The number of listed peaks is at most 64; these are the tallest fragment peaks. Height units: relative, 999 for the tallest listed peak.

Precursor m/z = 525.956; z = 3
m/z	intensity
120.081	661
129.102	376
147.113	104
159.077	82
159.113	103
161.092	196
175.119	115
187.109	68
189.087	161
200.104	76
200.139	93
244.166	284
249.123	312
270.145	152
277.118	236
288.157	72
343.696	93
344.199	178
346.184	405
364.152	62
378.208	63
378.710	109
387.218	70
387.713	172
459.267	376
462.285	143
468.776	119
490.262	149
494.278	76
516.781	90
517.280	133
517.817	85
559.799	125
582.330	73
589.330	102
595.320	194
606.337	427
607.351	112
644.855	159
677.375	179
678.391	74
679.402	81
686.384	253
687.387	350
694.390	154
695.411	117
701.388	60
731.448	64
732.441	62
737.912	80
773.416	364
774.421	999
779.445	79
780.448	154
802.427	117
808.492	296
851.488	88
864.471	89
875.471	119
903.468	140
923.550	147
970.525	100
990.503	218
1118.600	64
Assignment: TSVVAKDTPAFIGNR
Certainty: confident
Elemental formula: C69H114N20O22
Calculated monoisotopic mass: 1574.8417 Da
Backbone bonds with an ion: 13 of 14
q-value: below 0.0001
Protein match: 3-hydroxyacyl-CoA dehydrogenase NAD-binding protein (Celly_2545, F0RIL8)
Protein positions: 198-212
Measured neutral mass: 1574.846 Da
Stretches of unproven order: G13-N14
Annotated peaks: imm(F) (120.081), internal SV-CO (159.113), a2 (161.092), y1 (175.119), internal SV (187.109), b2 (189.087), internal AK (200.139), b3-H2O (270.145), b3 (288.157), y3 (346.184), b4 (387.218), y7^2 (387.713), y4 (459.267), y10^2 (559.799), y11^2 (595.320), y5 (606.337), y12^2 (644.855), y6 (677.375), y13^2 (694.390), b7 (701.388), y14^2 (737.912), y7 (774.421), b8 (802.427), y8 (875.471), b10 (970.525), y9 (990.503), y10 (1118.600)

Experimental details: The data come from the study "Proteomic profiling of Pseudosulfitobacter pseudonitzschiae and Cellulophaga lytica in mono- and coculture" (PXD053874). Species in the dataset: Cellulophaga lytica and Pseudosulfitobacter pseudonitzschiae. The sample: material: cells from agar colonies; medium: RMAR agar (1.2% agar). enzyme=trypsin. Fragment spectra were generated by HCD and measured on Orbitrap Exploris 480.